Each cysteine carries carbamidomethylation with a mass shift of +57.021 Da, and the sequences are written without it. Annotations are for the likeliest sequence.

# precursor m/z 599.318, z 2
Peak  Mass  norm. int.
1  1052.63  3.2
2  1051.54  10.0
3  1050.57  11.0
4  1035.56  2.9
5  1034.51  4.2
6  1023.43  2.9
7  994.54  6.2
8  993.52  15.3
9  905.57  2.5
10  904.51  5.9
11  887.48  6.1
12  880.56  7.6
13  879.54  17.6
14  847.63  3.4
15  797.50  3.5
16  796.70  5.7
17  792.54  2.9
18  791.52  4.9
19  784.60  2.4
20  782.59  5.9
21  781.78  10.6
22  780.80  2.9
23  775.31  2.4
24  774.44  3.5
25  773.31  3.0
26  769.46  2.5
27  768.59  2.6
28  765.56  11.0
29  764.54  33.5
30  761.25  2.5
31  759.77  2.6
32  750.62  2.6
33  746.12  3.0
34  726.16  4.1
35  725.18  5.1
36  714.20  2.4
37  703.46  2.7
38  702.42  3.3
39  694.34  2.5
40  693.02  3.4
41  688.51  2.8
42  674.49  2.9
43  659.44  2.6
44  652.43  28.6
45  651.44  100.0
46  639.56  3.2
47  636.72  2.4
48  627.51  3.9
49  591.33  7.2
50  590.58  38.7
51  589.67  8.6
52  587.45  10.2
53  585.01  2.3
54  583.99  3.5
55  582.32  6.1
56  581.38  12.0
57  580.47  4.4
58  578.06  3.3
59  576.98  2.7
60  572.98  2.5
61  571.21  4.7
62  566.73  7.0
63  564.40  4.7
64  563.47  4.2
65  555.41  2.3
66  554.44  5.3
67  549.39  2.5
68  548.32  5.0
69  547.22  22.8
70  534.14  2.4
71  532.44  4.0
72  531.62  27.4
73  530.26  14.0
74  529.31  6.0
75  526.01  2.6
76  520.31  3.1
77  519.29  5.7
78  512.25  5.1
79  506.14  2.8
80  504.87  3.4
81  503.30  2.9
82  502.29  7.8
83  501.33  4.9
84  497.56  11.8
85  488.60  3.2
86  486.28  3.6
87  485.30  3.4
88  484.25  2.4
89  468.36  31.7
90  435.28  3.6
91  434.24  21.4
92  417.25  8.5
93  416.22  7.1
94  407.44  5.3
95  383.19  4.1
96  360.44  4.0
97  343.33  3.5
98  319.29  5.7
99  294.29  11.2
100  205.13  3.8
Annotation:
* 651.44 = y5
* 590.58 = p-H2O^2
* 764.54 = y6
* 652.43 = y5 M+1
* 547.22 = b5
* 434.24 = b4
* 879.54 = y7
* 993.52 = y8
* 530.26 = b5-NH3
* 497.56 = y8^2
* 294.29 = y2
* 765.56 = y6 M+1
* 1050.57 = y9
* 417.25 = b4-NH3
* 880.56 = y7 M+1
* 416.22 = b4-H2O
* 994.54 = y8 M+1
* 887.48 = b8-NH3
* 529.31 = b5-H2O
* 904.51 = b8
* 554.44 = y4
* 548.32 = b5 M+1
* 1034.51 = b9-NH3
* 205.13 = b2
* 435.28 = b4 M+1
* 774.44 = b7-NH3
* 1035.56 = b9-NH3 M+1
* 905.57 = b8 M+1
* 555.41 = y4 M+1
Likeliest peptide: FGNDLPFLFK (confident)
Monoisotopic mass: 1196.6230 Da
Explained intensity: 55%

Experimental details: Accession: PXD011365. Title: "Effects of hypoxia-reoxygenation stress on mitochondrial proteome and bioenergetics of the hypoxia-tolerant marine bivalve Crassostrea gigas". Organism(s): Magallana gigas. Proteins were digested with trypsin. MS2 resolution: low (0.5 m/z tolerance).